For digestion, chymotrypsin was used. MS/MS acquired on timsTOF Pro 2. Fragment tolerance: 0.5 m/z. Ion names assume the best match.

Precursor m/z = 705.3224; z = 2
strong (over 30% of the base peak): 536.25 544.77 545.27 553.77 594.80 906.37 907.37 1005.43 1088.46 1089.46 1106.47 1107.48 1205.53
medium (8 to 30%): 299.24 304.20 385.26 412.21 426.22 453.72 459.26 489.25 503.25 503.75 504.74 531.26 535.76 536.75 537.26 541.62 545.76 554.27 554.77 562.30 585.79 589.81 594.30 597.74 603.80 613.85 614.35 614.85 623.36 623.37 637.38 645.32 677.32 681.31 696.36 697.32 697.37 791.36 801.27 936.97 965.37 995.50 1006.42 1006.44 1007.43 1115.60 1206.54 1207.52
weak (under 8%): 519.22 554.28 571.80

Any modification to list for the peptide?
No modifications to list.

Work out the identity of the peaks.
y2 304.20
b4 562.30
b5 677.32
b6 791.36
b7 906.37
b8 1005.43
b9 1106.47
b9^2 553.77
b10 1205.53
b4-NH3 545.27
b9-H2O 1088.46
parent-H2O^2 696.36
b7+i 907.37
b8+i 1006.42
b9-H2O+i 1089.46
b9+i 1107.48
b10+i 1206.54

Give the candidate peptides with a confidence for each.
RNQYDNDVTVW
Chance of being right: 99%

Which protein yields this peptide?
Proteasome subunit alpha type-1 (PSMA1, P25786), residues 3 to 13.

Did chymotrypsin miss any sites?
Missed cleavages: 1; C-terminal to Y4.

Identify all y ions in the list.
y2.

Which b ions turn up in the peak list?
b4, b5, b6, b7, b8, b9 and b10.